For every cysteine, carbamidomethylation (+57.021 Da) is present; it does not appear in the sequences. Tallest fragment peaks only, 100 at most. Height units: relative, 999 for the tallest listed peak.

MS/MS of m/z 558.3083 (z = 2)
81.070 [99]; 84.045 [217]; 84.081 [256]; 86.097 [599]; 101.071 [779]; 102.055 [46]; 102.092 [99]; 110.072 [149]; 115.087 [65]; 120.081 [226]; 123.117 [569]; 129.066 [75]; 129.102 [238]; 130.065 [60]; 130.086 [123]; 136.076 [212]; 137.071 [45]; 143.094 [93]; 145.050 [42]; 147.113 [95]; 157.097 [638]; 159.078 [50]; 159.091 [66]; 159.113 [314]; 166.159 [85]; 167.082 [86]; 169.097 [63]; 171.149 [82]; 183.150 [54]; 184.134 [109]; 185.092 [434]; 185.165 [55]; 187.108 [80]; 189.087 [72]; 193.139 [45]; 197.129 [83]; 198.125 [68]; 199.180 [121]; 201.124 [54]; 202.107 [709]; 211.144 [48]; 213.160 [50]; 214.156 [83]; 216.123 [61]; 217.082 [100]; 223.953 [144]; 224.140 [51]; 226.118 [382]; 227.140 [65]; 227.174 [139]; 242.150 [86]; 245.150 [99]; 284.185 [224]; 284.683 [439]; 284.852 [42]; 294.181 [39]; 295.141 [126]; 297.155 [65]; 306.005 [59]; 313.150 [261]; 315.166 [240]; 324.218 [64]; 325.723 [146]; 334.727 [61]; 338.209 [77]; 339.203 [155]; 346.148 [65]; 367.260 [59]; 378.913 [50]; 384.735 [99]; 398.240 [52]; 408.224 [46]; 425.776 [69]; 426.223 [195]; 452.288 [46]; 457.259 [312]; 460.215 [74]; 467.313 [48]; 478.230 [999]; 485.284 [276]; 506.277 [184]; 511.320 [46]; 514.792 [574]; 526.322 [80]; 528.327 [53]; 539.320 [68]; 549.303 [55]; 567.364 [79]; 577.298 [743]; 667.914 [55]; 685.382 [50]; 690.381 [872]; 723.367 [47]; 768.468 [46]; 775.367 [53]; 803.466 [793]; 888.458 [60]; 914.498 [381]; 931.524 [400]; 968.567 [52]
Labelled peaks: 147.113 [y1], 315.166 [y3], 478.230 [y4], 577.298 [y5], 690.381 [y6], 803.466 [y7], 931.524 [y8], 514.792 [y9++], 185.092 [b2], 313.150 [b3], 539.320 [b5], 129.102 [y1-H2O], 130.086 [y1-NH3], 201.124 [y2-NH3], 297.155 [y3-H2O], 460.215 [y4-H2O], 914.498 [y8-NH3], 457.259 [y8-H2O++], 506.277 [y9-NH3++], 167.082 [b2-H2O], 295.141 [b3-H2O], 408.224 [b4-H2O], 157.097 [a2], 511.320 [a5], 549.303 [prec-H2O++], 185.165 [LV-CO internal], 198.125 [PQ-CO internal], 199.180 [LL-CO internal], 213.160 [LV internal], 214.156 [QL-CO internal], 226.118 [PQ internal], 227.174 [LL internal], 242.150 [QL internal], 339.203 [PQL internal], 452.288 [PQLL internal], 84.045 [imm Q-NH3], 84.081 [imm K-NH3], 86.097 [imm L/I], 101.071 [imm Q], 136.076 [imm Y]
Candidate: SPQLLVYD[-18.0106]AK
Conf.: good, 90%
PTMs: dehydration on D8
Chemical formula: C52H82N12O15
Mass error: -0.2 ppm
Bond coverage: 8 of 9
Protein match: Ig kappa chain V-V region MOPC 149 (P01636)
Observed mass: 1114.602 Da
Order taken from the database: D8-A9

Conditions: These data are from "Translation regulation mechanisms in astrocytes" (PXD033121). Organism(s): Mus musculus. Digested with trypsin. The peptide ions were fragmented by HCD; the mass spectrometer was Q Exactive HF.